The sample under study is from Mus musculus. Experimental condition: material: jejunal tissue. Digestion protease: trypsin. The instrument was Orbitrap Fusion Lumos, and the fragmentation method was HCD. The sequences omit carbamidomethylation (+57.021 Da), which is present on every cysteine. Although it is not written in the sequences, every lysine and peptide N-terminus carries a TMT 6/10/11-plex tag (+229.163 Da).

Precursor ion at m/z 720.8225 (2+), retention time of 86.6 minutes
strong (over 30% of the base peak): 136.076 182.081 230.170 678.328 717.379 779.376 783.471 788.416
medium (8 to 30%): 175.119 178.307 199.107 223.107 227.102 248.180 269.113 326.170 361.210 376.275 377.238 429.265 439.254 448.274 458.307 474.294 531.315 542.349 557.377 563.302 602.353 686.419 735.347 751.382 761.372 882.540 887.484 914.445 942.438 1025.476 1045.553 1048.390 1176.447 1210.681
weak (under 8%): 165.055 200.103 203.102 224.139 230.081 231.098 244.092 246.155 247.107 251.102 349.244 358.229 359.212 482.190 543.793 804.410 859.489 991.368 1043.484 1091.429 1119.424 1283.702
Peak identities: 182.081 (y1); 269.113 (y2); 377.238 (b1); 448.274 (b2); 563.302 (b3); 678.328 (b4); 779.376 (b5); 942.438 (b6); 1043.484 (b7); 251.102 (y2-H2O); 761.372 (b5-H2O); 1025.476 (b7-H2O); 349.244 (a1); 751.382 (a5); 914.445 (a6); 136.076 (imm Y); 230.170 (tag ion)
Best hit: FADDTYTESY (high)
PTMs: only the fixed ones
Theoretical neutral mass: 1439.6295 Da
Precursor mass error: +0.6 ppm
Backbone bonds with an ion: 9 of 9
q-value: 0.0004
Specificity: one end was not made by the enzyme
Order not shown by the fragments: none